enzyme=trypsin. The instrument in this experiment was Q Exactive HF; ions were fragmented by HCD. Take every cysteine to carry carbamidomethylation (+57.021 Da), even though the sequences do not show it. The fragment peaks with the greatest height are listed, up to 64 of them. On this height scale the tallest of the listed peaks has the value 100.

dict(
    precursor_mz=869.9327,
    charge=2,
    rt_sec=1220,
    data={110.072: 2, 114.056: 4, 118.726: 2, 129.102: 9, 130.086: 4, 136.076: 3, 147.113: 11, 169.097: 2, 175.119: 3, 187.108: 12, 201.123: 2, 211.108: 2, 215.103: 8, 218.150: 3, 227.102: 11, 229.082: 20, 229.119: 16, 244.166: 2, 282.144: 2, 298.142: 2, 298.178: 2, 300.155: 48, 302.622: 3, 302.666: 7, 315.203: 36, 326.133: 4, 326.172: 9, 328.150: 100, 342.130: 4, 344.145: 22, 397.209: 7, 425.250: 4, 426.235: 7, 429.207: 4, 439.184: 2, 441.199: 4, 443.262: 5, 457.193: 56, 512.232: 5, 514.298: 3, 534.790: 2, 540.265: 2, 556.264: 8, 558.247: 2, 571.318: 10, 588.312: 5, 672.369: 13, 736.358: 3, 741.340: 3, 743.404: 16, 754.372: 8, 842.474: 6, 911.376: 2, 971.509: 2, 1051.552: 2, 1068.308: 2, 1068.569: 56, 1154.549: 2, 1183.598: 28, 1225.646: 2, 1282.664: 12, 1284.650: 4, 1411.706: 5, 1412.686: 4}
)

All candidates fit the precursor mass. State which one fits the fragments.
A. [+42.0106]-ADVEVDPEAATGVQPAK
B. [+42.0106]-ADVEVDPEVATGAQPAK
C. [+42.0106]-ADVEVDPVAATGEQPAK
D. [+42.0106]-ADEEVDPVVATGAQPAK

(B)
Matched b and y ions: 16 for A, 20 for B, 15 for C and 11 for D.

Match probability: 99%
Fragment assignments:
114.06 → b1
129.10 → y1-H2O
130.09 → y1-NH3
147.11 → y1
169.10 → PA internal
187.11 → DV-CO internal
201.12 → y2-NH3
211.11 → VE-H2O internal
215.10 → DV internal
218.15 → y2
227.10 → PE internal
229.08 → b2
229.12 → VE internal
298.18 → y3-NH3
300.16 → a3
315.20 → y3
326.13 → DVE-H2O internal
326.17 → PEV internal
328.15 → b3
342.13 → DPE internal
344.15 → DVE internal
397.21 → PEVA internal
425.25 → y4-H2O
426.24 → y4-NH3
439.18 → b4-H2O
441.20 → EVDP internal
443.26 → y4
457.19 → b4
514.30 → y5
534.79 → y11²⁺
556.26 → b5
571.32 → y6
672.37 → y7
743.40 → y8
842.47 → y9
971.51 → y10
1051.55 → y11-NH3
1068.57 → y11
1183.60 → y12
1282.66 → y13
1411.71 → y14